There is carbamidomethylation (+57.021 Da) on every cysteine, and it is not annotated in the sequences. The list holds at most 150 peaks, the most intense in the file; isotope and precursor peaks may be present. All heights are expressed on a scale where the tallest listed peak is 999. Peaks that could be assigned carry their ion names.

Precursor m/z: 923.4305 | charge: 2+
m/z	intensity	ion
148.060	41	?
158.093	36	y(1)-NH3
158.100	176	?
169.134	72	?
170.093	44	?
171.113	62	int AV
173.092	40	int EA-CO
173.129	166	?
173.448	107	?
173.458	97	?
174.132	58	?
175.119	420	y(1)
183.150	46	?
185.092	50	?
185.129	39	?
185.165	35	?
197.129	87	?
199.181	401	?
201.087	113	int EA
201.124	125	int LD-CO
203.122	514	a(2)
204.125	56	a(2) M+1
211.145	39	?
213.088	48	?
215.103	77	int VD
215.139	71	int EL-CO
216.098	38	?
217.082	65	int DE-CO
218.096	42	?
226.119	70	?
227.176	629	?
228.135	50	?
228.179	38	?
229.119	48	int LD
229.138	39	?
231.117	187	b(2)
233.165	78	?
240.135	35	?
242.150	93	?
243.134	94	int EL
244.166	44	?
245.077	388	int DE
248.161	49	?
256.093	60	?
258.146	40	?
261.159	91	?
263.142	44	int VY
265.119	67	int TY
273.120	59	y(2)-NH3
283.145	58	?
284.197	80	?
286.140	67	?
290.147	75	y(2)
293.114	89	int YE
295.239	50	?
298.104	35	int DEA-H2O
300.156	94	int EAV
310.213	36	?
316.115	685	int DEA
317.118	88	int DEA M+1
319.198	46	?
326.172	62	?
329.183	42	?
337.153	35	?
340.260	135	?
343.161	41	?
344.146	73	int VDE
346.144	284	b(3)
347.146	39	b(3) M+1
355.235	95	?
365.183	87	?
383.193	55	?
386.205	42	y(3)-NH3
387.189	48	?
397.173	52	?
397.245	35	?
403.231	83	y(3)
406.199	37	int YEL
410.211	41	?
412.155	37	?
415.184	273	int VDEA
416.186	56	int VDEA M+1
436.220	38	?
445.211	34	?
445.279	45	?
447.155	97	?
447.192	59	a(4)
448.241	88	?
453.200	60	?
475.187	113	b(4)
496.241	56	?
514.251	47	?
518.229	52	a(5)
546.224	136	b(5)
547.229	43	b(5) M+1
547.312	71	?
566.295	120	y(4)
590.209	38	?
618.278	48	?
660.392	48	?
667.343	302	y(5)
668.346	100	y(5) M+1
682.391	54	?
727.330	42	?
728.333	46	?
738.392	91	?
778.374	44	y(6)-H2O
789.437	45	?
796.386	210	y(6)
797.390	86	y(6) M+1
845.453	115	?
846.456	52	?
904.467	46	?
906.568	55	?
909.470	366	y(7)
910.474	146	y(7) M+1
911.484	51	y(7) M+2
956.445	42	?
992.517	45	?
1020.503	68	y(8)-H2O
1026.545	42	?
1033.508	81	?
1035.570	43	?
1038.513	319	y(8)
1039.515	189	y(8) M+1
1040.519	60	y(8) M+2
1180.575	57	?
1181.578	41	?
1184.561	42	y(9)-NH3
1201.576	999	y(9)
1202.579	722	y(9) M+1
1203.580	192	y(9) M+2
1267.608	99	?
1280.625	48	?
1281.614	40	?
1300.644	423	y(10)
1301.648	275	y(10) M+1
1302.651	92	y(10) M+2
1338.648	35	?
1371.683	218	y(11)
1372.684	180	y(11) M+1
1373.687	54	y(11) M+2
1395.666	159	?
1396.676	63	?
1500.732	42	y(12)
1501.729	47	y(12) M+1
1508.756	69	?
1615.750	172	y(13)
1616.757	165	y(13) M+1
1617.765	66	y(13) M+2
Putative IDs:
- MVDEAVYELETYLDR (confident, 99%)
Elemental formula: C81H124N18O29S | Precursor mass error: -2.0 ppm | Bond coverage: 13 of 14 | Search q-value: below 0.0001 | Organism: Fusobacterium nucleatum | Observed mass: 1844.846 Da | Residues the ladder does not order: M1-V2

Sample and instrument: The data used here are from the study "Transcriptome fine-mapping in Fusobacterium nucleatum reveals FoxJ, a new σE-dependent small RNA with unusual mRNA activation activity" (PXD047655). The sample was prepared from Fusobacterium nucleatum subsp. nucleatum ATCC 23726. Sample details: strain: ATCC 23726; material: cells; genome: NZ_CP028109.1. The proteins were cleaved with trypsin. Data were collected with HCD fragmentation on Orbitrap Fusion.